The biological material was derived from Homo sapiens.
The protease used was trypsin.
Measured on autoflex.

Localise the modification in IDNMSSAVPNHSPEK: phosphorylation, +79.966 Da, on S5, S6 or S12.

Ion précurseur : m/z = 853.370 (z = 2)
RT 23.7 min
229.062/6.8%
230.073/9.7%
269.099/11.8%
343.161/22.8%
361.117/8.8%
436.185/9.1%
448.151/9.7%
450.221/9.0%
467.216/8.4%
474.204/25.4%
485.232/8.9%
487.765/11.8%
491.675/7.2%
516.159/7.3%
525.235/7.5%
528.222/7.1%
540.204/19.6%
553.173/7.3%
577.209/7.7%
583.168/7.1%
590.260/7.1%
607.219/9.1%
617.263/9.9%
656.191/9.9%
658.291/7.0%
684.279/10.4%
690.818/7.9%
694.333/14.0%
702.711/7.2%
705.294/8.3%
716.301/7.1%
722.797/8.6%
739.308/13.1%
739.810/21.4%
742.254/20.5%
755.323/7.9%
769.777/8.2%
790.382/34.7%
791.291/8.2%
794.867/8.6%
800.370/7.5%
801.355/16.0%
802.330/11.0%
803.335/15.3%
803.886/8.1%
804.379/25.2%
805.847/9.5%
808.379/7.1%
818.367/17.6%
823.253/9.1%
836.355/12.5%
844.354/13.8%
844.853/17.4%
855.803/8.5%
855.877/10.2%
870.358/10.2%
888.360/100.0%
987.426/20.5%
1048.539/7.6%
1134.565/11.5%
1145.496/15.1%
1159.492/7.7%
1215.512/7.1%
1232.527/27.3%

The site is S12, and the peptide is written IDNMSSAVPNHS(ph)PEK. On the basis of y4 at 540.204, y7 at 888.360 and y8 at 987.426, the site that fits is S12, not S6. On the basis of y4 at 540.204, y7 at 888.360 and y8 at 987.426, the site that fits is S12, not S5.

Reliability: 99%
Peak labels: y4 540.204 | y7 888.360 | y8 987.426 | y10 1145.496 | y11 1232.527 | y13²⁺ 739.308 | b3 343.161 | b4 474.204 | b8 818.367 | y7-H3PO4 790.382 | y7-H2O 870.358 | y11-NH3 1215.512 | p-H3PO4²⁺ 804.379 | p-H2O²⁺ 844.354 | p-NH3²⁺ 844.853 | int. DNM 361.117 | int. DNMS 448.151 | int. PNHS(ph) 516.159 | int. PNHS(ph)PE 742.254 | y13²⁺ iso1 739.810